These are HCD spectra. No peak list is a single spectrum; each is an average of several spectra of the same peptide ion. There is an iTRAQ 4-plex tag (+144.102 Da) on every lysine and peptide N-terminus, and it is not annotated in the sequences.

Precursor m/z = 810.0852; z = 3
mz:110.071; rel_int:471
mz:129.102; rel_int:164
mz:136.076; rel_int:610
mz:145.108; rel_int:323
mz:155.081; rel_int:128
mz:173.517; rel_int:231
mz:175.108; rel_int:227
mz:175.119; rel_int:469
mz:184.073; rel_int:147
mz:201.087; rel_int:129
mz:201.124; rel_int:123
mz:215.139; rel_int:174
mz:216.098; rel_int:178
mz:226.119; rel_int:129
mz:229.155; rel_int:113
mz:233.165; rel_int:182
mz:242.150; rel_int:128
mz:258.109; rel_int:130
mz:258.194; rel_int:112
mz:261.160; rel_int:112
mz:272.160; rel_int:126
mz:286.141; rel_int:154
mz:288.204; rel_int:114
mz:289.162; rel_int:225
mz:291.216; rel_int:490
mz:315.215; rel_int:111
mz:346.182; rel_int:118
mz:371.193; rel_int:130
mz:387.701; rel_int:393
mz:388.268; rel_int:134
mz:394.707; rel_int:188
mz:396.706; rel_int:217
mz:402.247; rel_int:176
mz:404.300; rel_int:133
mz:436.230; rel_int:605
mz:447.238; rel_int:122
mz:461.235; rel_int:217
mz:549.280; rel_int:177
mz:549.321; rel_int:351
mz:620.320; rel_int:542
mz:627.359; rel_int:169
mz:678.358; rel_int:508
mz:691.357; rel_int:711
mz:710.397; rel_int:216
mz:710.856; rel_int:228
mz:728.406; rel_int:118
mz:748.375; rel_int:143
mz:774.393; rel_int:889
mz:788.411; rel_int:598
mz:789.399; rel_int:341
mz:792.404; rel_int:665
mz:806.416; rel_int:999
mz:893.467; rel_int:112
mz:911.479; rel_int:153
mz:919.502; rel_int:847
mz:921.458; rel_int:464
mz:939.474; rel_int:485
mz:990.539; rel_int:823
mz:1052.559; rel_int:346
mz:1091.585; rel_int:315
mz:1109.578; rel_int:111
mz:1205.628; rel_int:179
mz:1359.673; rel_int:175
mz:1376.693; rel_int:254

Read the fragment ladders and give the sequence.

The precursor, m/z 810.0852 with charge state 3+, has neutral mass 2427.234 Da.

y series, C-terminal residue first, counted from water plus a proton (19.018):
y1 175.119: +156.101 = R
y2 289.162: +114.043 = N
y3 436.230: +147.068 = F
y5 678.358: +242.128 = a gap that could be E + L/I
y6 806.416: +128.058 = Q
y7 919.502: +113.086 = L/I
y8 990.539: +71.037 = A
y9 1091.585: +101.046 = T
y10 1205.628: +114.043 = N
y12 1376.693: +171.065 = a gap that could be G + N
What remains between the final y ion and the whole peptide (MH+)? 1051.55 = an open gap

For the b series, read from the N-terminus and start from a proton (1.007):
b2 315.215: +314.208 = a gap that could be A + V, or G + L/I, after taking off the terminal +144.10
b3 402.247: +87.032 = S
b4 549.280: +147.033 = M(+15.99)
b5 620.320: +71.040 = A
b6 691.357: +71.037 = A
b7 792.404: +101.047 = T
b8 939.474: +147.070 = F
b9 1052.559: +113.085 = L/I
b10 1109.578: +57.019 = G

Between the cleavages of b 1109.578 and y 1205.628, by the precursor mass: 114.04 = N

Together the steps give [314.208]SM(ox)AATFLGNNTALQ[242.128]FNR, with each open stretch written as its mass. Leu and Ile weigh the same, so both are written L.

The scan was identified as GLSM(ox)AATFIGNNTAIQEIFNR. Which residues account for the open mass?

(itraq4)-GL weighs 314.208, for the gap of 314.208.
EI weighs 242.127, for the gap of 242.128.
Peptide mass: 2427.234 Da (calculated).

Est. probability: 0.99
Marked peaks:
ion	m/z
y6	806.416
b7-H2O	774.393
y7	919.502
y8	990.539
b6	691.357
b7	792.404
y3	436.230
y6-H2O	788.411
b5	620.320
y5	678.358
b8	939.474
y1	175.119
b8-H2O	921.458
b9	1052.559
intact tag	145.108
y9	1091.585
y12	1376.693
y2	289.162
y6-H2O^2+	394.707
FI-CO internal	233.165
y10	1205.628
NT internal	216.098
b4	549.280
b3	402.247
y12-NH3	1359.673
b6-CH4SO	627.359
a8	911.479
QE internal	258.109
IQE internal	371.193
IQ internal	242.150
LS internal	201.124
b7-CH4SO	728.406
FI internal	261.160
b10	1109.578
b2	315.215